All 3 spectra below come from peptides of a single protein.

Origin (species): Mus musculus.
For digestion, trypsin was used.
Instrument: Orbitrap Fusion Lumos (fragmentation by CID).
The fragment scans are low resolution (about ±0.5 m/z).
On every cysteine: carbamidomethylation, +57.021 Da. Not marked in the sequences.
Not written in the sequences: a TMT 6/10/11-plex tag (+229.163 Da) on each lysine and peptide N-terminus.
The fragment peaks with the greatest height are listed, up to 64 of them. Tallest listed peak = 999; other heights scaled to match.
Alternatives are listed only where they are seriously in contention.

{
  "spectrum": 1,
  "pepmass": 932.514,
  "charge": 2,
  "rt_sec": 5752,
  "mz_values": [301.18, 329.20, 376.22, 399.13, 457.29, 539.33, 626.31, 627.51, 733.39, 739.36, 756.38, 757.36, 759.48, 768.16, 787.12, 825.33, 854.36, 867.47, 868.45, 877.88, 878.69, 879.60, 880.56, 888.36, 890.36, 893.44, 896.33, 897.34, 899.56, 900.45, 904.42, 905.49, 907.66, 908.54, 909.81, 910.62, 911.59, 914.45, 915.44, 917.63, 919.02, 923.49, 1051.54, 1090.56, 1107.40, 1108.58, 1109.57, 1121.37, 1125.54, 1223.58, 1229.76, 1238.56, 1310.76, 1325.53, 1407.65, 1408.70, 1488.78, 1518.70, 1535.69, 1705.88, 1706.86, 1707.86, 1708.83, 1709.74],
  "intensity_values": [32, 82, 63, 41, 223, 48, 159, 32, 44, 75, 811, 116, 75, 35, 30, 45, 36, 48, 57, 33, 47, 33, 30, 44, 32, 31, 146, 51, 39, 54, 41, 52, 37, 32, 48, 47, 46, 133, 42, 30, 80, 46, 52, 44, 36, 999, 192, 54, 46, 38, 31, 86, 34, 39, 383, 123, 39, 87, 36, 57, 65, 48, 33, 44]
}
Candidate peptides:
1) VQPSDGPSQISYK - secure
Fragment ions: 301.18: a1, 329.20: b1, 376.22: y1, 457.29: b2, 539.33: y2, 626.31: y3, 627.51: y3 iso1, 756.38: b5, 757.36: b5 iso1, 867.47: y5, 893.44: b7-NH3, 923.49: p-H2O++, 1051.54: y7, 1090.56: y8-H2O, 1108.58: y8, 1109.57: y8 iso1, 1125.54: b9, 1223.58: y9, 1238.56: b10, 1310.76: y10, 1325.53: b11, 1407.65: y11, 1408.70: y11 iso1, 1488.78: b12, 1518.70: y12-NH3, 1535.69: y12

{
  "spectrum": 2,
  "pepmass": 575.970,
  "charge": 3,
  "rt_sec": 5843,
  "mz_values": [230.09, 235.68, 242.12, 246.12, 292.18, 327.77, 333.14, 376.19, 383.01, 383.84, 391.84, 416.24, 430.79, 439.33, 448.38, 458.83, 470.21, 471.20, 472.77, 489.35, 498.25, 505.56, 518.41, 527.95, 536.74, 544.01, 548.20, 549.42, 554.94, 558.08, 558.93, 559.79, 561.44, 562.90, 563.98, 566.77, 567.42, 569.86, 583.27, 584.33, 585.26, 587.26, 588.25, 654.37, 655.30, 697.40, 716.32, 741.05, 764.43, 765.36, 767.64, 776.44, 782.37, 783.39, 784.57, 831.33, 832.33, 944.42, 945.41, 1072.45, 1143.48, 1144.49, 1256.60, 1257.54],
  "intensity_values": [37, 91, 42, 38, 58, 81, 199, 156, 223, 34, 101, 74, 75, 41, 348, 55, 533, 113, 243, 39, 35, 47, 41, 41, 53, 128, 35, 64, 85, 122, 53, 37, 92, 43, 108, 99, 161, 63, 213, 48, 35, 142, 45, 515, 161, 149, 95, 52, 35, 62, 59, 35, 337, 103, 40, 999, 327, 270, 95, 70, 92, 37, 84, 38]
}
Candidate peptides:
1) ELDEDIQAIHSAR - secure
Fragment ions: 235.68: y4++, 246.12: y2, 292.18: y5++, 327.77: y6++, 333.14: y3, 391.84: y7++, 439.33: y8-H2O++, 448.38: y8++, 470.21: y4, 471.20: y4 iso1, 472.77: b6++, 536.74: b7++, 561.44: y10-H2O++, 583.27: y5, 584.33: y5 iso1, 587.26: b3, 588.25: b3 iso1, 654.37: y6, 655.30: y6 iso1, 697.40: b10++, 716.32: b4, 741.05: b11++, 765.36: y7-NH3, 776.44: b12++, 782.37: y7, 783.39: y7 iso1, 831.33: b5, 832.33: b5 iso1, 944.42: b6, 945.41: b6 iso1, 1072.45: b7, 1143.48: b8, 1144.49: b8 iso1, 1256.60: b9, 1257.54: b9 iso1

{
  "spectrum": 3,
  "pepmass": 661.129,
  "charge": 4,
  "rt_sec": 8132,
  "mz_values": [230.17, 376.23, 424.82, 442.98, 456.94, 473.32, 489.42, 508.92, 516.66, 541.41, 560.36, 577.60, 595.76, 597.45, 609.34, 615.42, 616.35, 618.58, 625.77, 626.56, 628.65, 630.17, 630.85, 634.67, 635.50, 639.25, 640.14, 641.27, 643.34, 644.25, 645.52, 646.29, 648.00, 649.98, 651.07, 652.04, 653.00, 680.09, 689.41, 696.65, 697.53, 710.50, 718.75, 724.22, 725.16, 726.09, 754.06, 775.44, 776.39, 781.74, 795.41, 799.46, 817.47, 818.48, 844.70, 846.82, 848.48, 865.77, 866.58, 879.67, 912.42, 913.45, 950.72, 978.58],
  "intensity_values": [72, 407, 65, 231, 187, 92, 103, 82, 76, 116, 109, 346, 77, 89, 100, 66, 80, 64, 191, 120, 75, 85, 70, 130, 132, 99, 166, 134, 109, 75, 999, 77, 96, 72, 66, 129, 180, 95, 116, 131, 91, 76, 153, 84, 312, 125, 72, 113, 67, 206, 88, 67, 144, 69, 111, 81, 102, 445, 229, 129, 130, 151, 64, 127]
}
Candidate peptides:
1) M[Oxidation]VELGHPAIGPIQVHQEALK - secure
Fragment ions: 376.23: y1, 456.94: b6++, 489.42: y2, 560.36: y3, 577.60: y14+++, 597.45: b9++, 625.77: b10++, 648.00: y9++, 689.41: y4, 696.65: y10++, 725.16: y11++, 775.44: b5, 776.39: b5 iso1, 781.74: y12++, 795.41: b13++, 799.46: y5-H2O, 817.47: y5, 818.48: y5 iso1, 844.70: b14++, 865.77: y14++, 912.42: b6, 913.45: b15++

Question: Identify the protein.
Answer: Envoplakin (Evpl, Q9D952).